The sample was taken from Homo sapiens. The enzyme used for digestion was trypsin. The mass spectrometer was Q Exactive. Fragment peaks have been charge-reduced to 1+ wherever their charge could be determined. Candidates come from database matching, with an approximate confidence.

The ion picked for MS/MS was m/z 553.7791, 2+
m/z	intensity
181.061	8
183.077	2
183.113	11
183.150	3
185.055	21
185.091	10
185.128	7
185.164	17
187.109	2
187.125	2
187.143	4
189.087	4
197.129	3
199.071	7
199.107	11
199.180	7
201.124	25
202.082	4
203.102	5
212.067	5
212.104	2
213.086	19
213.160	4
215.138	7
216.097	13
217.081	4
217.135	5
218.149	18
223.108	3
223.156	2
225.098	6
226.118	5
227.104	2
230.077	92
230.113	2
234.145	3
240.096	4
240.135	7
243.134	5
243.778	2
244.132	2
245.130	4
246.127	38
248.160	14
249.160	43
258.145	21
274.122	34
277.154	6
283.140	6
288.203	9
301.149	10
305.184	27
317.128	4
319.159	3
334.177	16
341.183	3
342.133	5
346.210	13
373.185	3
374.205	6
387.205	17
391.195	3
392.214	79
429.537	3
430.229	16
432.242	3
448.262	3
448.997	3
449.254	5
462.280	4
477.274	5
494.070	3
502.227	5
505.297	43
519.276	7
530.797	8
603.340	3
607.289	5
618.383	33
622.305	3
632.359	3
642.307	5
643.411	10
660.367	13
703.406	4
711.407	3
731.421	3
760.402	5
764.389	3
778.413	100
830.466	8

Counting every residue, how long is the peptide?
11 residues in total.

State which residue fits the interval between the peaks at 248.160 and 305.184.
Taking the difference yields 57.024, in agreement with glycine (G), residue mass 57.021.

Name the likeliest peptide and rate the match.
DGGVC(+57.02)LLSGTK
Match probability: 99%

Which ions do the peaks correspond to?
778.413	y7
230.077	b3
392.214	y4
505.297	y5
618.383	y6
305.184	y3
258.145	int. LSG
387.205	int. C(+57.02)LL
248.160	y2
240.135	int. LSG-18
374.205	y4-18
212.067	b3-18
760.402	y7-18
317.128	int. GVC(+57.02)
202.082	a3

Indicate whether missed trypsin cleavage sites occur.
Count: 0.

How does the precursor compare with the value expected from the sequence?
The mass error is -0.1 ppm, as the calculated m/z is 553.7792.

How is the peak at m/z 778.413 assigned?
What appears at m/z 778.413 is y7, namely the last 7 residues (CLLSGTK), charge 1+.